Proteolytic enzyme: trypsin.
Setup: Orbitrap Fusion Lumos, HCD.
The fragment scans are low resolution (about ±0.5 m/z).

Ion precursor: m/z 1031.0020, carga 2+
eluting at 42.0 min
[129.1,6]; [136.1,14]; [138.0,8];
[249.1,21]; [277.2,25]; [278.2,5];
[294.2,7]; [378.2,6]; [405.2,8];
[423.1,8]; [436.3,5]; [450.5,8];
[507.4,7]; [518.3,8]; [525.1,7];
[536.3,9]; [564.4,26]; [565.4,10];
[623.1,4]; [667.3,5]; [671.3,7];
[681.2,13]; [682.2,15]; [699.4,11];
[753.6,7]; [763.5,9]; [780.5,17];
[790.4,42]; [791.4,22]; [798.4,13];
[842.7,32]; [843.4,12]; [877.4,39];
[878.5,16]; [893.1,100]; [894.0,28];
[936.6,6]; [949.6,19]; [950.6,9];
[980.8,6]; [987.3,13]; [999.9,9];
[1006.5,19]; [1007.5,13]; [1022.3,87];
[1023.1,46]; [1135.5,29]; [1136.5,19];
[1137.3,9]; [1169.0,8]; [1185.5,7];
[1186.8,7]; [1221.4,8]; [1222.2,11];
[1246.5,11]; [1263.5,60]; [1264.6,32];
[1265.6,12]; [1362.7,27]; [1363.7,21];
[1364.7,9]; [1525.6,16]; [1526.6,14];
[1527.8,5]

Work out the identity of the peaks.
[(294.2, "y2"), (507.4, "y4"), (564.4, "y5"), (790.4, "y7"), (877.4, "y8"), (1006.5, "y9"), (1135.5, "y10"), (1263.5, "y11"), (1362.7, "y12"), (1525.6, "y13"), (763.5, "y13^2+"), (842.7, "y15^2+"), (893.1, "y16^2+"), (949.6, "y17^2+"), (277.2, "b2"), (378.2, "b3"), (536.3, "b5"), (699.4, "b6"), (798.4, "b7"), (129.1, "y1-18"), (1246.5, "y11-17"), (518.3, "b5-18"), (681.2, "b6-18"), (780.5, "b7-18"), (249.1, "a2"), (671.3, "a6"), (1022.3, "p-18^2+"), (565.4, "y5 M+1"), (791.4, "y7 M+1"), (878.5, "y8 M+1"), (1007.5, "y9 M+1"), (1136.5, "y10 M+1"), (1264.6, "y11 M+1"), (1363.7, "y12 M+1"), (1526.6, "y13 M+1")]

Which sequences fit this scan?
YLTGTYVQEESPEGGRFK 0.99

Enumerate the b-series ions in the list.
b2, b3, b5, b6 and b7.

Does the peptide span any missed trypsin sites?
1, located after R16.